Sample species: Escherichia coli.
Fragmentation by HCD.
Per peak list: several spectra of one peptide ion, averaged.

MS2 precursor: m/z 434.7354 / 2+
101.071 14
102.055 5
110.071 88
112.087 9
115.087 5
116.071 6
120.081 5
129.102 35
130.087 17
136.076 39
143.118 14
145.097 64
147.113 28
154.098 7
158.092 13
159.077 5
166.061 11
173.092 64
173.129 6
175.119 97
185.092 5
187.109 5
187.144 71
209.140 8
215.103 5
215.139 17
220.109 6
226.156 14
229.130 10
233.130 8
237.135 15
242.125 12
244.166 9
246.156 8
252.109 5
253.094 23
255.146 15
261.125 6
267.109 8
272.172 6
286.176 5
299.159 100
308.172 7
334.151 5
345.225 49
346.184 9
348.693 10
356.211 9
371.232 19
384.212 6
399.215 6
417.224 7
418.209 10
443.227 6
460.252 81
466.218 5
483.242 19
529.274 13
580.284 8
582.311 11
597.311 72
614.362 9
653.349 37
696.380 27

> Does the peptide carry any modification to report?
Nope.

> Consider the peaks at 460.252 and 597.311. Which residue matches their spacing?
It works out to 137.059, which fits histidine (H) (residue mass 137.059).

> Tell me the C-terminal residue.
Arginine, R.

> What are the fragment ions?
175.119 [y1 +R], 246.156 [y2 +A], 345.225 [y3 +V], 460.252 [y4 +D], 597.311 [y5 +H], 299.159 [y5^2+], 696.380 [y6 +V], 348.693 [y6^2+], 384.212 [y7^2+ +A], 173.092 [b2 +TA], 158.092 [y1-NH3], 229.130 [y2-NH3], 443.227 [y4-NH3], 580.284 [y5-NH3], 145.097 [a2], 244.166 [a3], 187.109 [internal DV-CO], 209.140 [internal VH-CO], 215.103 [internal DV], 237.135 [internal VH], 253.094 [internal HD], 308.172 [internal AVH], 110.071 [imm(H)], 112.087 [imm(R-NH3)]

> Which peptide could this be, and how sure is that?
TAVHDVAR
Probability correct: 0.99

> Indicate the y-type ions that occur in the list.
y1, y2, y3, y4, y5, y6 and y7.

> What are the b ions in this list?
b2.

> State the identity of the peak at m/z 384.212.
The ion at m/z 384.212 is y7^2+, corresponding to the last 7 residues (AVHDVAR), charge 2+.